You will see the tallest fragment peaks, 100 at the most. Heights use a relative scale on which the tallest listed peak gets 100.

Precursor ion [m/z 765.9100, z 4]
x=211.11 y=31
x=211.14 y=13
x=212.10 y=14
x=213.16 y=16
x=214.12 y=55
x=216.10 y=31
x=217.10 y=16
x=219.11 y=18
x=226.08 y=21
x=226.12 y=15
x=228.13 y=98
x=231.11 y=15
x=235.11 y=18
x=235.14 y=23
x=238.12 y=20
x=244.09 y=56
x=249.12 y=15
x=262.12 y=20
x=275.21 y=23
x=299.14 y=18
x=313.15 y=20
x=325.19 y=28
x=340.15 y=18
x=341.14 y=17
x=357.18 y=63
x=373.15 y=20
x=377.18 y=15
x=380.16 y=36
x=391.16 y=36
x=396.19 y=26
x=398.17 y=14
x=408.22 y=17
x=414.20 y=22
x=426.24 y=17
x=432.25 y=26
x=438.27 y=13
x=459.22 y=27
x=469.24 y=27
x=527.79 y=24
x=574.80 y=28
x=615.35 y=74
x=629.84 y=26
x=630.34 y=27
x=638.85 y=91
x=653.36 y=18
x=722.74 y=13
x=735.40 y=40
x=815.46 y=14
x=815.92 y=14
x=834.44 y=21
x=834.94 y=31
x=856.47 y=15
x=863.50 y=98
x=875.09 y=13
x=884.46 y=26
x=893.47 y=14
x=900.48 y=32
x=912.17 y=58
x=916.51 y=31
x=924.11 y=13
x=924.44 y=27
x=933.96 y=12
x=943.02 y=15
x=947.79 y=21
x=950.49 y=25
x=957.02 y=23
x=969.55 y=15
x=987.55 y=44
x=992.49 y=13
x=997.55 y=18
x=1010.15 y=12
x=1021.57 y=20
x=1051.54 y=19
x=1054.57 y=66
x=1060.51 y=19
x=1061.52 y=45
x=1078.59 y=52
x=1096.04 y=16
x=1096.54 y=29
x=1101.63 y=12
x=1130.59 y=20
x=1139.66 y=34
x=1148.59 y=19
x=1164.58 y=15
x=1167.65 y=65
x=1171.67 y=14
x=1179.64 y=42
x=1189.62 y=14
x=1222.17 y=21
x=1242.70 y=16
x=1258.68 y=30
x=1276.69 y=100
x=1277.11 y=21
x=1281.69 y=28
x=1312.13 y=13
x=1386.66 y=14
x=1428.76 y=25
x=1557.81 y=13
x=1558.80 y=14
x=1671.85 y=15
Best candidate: INEFNPTADRPFVLGLPTGGTPLNTYKK [probable]
Molecular formula: C140H218N36O41
Error: +0.9 ppm
Share of listed intensity explained: 37%
Neutral mass: 3059.611 Da
Peak identities: 211.11 b2-NH3; 216.10 internal-TGG; 228.13 b2; 275.21 y2; 313.15 internal-NPT; 325.19 internal-PLN; 340.15 b3-NH3; 357.18 b3; 373.15 internal-NEF-H2O; 391.16 internal-NEF; 414.20 internal-PTGGT; 426.24 y12 3+; 432.25 y7 2+; 438.27 y3; 629.84 y12-H2O 2+; 630.34 y12-H2O 2+ M+1; 638.85 y12 2+; 653.36 y5; 863.50 y7; 884.46 b16-NH3 2+; 1021.57 y9; 1078.59 y10; 1179.64 y11; 1222.17 y23 2+; 1258.68 y12-H2O; 1276.69 y12; 1671.85 b15

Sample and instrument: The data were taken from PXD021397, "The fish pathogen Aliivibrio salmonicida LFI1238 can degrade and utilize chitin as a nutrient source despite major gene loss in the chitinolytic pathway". Species sampled: Aliivibrio salmonicida LFI1238. Experimental condition: strain: LFI1238; medium: minimal medium with 1% beta-chitin as sole carbon source; time: mid-exponential phase. Proteins were digested with trypsin. Note that the data were acquired on Q Exactive with HCD fragmentation.